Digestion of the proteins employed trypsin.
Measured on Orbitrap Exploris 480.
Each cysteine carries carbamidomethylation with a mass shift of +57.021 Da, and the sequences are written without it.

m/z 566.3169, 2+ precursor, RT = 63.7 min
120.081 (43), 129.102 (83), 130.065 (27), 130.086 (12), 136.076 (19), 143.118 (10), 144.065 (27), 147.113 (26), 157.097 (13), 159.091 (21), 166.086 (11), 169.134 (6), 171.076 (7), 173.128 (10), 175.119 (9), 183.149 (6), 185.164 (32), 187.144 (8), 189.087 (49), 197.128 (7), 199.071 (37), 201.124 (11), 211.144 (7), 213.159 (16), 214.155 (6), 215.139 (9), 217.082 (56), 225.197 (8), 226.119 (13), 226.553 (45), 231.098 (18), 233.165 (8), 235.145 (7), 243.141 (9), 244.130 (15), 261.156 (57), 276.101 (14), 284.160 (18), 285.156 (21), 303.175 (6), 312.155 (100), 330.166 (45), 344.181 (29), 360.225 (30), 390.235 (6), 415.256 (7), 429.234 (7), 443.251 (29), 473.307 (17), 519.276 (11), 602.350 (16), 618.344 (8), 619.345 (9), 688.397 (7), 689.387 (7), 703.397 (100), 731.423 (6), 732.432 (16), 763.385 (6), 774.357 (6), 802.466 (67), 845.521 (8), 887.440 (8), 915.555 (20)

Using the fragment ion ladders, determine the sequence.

The uncharged mass of the precursor at m/z 566.3169 (2+) is 1130.619 Da.

With water plus a proton (19.018) as the starting point, the y ladder from the C-terminus reads:
y1 147.113: +128.095 = K
y2 261.156: +114.043 = N
y3 360.225: +99.069 = V
y4 473.307: +113.082 = L/I
y5 602.350: +129.043 = E
y6 703.397: +101.047 = T
y7 802.466: +99.069 = V
y8 915.555: +113.089 = L/I
Difference between MH+ and the last y ion: 216.07 = a mass that would fit D + T, or E + S

Beginning at a proton (1.007), read the b ions from the N-terminus:
b2 217.082: +216.075 = a mass that would fit D + T, or E + S
b3 330.166: +113.084 = L/I
b4 429.234: +99.068 = V

What the steps support is (216.075 Da)LVTELVNK; they leave the rest open. Read L as L or I.

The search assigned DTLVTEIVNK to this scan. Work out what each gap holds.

- DT: calculated 216.075, observed 216.075
Total: 1130.618 Da calculated, 1130.619 Da from the precursor.

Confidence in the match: 99%
Annotated peaks: 147.113 -> y1, 261.156 -> y2, 360.225 -> y3, 473.307 -> y4, 602.350 -> y5, 703.397 -> y6, 802.466 -> y7, 915.555 -> y8, 217.082 -> b2, 330.166 -> b3, 429.234 -> b4, 129.102 -> y1-H2O, 130.086 -> y1-NH3, 244.130 -> y2-NH3, 199.071 -> b2-H2O, 312.155 -> b3-H2O, 189.087 -> a2, 173.128 -> int. VT-CO, 185.164 -> int. LV-CO, 187.144 -> int. TL-CO, 197.128 -> int. TL-H2O, 201.124 -> int. VT, 213.159 -> int. LV, 215.139 -> int. TL, 231.098 -> int. TE, 344.181 -> int. TEI, 415.256 -> int. TLVT, 443.251 -> int. LVTE